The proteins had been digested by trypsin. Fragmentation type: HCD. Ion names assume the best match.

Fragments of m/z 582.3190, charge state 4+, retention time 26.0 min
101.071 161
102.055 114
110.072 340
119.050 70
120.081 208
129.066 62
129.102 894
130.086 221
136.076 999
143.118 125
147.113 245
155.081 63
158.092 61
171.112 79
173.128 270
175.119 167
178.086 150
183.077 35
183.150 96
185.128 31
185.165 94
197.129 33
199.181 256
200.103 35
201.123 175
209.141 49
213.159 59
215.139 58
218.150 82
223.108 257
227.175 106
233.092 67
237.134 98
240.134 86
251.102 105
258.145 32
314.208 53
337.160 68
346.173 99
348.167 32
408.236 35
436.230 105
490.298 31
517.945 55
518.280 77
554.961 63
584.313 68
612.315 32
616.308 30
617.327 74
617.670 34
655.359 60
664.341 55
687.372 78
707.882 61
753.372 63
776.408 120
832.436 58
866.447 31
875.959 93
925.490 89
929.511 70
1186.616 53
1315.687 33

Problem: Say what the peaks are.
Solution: 147.113 y1, 218.150 y2, 687.372 y6, 408.236 y7++, 929.511 y9, 1315.687 y12, 707.882 y13++, 776.408 y14++, 517.945 y14+++, 875.959 y16++, 584.313 y16+++, 925.490 y17++, 617.327 y17+++, 251.102 b2, 129.102 y1-H2O, 130.086 y1-NH3, 201.123 y2-NH3, 233.092 b2-H2O, 346.173 b3-H2O, 223.108 a2, 143.118 int VA-CO, 171.112 int VA, 185.165 int IV-CO, 199.181 int LI-CO, 200.103 int AQ, 213.159 int IV, 227.175 int LI, 237.134 int HV, 240.134 int EK-H2O, 258.145 int EK, 314.208 int SLI, 337.160 int AQH, 436.230 int VAQH, 101.071 immonium Q, 102.055 immonium E, 110.072 immonium H, 136.076 immonium Y, 518.280 y14+++ isotope

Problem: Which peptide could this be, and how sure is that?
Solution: YSLIVAQHVEKEGGKNNIQAK, probability 0.99

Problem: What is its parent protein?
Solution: Golgin subfamily A member 4 (GOLGA4, Q13439), residues 1808 to 1828.

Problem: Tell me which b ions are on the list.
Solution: b2.

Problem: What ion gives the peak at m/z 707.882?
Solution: The m/z 707.882 peak is y13++, meaning the last 13 residues (VEKEGGKNNIQAK), charge 2+.

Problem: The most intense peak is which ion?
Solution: m/z 136.076 represents immonium Y, namely the immonium ion of tyrosine.